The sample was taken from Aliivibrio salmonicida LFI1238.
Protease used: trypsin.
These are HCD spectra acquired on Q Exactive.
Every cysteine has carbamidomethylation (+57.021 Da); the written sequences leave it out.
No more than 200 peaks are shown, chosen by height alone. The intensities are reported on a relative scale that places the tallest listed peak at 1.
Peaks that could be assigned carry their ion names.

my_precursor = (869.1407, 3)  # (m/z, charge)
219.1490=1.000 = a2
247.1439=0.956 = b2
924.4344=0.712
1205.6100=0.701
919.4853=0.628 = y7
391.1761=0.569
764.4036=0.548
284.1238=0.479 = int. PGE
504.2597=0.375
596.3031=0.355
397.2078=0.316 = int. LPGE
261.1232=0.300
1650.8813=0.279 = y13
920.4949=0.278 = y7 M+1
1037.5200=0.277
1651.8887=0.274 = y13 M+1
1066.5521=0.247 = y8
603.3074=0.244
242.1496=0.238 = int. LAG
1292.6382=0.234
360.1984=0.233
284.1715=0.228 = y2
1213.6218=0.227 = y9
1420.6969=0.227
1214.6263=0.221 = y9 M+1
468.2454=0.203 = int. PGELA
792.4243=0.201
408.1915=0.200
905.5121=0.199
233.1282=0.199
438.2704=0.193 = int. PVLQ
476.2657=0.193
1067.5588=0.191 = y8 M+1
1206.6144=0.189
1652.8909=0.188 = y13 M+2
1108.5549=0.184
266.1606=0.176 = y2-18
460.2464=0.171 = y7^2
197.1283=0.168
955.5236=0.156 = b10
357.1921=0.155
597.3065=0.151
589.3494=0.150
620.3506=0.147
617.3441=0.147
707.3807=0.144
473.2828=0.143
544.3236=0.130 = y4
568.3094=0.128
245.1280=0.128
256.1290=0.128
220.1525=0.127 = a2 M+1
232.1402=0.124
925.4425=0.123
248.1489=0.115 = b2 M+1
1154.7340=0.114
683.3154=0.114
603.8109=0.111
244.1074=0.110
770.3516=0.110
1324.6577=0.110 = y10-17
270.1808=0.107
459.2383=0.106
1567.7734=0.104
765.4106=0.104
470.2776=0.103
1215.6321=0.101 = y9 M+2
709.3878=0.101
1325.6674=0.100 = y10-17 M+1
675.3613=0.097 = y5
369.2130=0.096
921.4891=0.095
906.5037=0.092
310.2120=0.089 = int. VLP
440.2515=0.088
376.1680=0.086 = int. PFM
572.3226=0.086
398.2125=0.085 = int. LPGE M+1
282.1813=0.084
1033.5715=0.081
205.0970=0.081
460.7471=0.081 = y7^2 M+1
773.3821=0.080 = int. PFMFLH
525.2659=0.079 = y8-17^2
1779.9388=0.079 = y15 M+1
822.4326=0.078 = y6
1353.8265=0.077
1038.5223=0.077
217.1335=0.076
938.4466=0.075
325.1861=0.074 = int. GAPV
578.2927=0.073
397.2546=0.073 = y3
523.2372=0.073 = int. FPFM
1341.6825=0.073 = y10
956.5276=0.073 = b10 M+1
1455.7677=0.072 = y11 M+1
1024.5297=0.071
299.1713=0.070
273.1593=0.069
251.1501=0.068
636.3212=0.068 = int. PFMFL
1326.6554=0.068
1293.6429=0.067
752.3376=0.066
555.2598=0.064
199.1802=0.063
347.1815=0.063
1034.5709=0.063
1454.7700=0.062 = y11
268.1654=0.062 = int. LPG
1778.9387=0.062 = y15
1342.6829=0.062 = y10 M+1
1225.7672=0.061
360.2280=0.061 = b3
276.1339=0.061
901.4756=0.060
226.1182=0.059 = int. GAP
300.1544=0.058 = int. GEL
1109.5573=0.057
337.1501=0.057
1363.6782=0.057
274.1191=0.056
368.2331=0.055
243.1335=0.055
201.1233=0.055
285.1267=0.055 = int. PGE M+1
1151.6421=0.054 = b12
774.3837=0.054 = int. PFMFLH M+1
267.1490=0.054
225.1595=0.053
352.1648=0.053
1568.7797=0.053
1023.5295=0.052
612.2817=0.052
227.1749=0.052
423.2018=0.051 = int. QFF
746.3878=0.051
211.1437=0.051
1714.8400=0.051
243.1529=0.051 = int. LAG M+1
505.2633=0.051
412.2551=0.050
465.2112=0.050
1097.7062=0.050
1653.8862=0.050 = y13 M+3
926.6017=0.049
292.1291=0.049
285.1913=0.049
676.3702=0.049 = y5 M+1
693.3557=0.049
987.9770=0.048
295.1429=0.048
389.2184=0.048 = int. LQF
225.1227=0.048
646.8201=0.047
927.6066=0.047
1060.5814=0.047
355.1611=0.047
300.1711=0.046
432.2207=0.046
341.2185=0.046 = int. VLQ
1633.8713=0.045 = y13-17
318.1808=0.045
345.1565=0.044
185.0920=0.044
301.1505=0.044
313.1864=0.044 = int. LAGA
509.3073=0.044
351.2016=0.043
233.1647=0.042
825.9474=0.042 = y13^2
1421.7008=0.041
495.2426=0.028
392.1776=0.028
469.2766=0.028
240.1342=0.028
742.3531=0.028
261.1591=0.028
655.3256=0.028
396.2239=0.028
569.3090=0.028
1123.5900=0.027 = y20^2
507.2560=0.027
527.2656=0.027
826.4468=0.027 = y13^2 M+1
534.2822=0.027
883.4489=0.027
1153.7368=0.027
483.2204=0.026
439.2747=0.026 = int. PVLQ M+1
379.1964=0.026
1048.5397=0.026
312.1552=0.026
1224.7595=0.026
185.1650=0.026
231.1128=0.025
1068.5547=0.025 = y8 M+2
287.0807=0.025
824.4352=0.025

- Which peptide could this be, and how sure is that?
  FVLPGELAGAPVLQFFPFMFLHK
Match confidence: 0.99

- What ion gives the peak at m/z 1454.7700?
  At m/z 1454.7700 the ion is y11, which denotes the last 11 residues (LQFFPFMFLHK), charge 1+.

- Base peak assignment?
  Peak at m/z 219.1490, assigned a2: the first 2 residues (FV), charge 1+, minus CO.

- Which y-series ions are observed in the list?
  y2, y3, y4, y5, y6, y7, y8, y9, y10, y11, y13, y15 and y20.

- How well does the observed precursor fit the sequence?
  m/z (calc) = 869.1395; error = +1.4 ppm.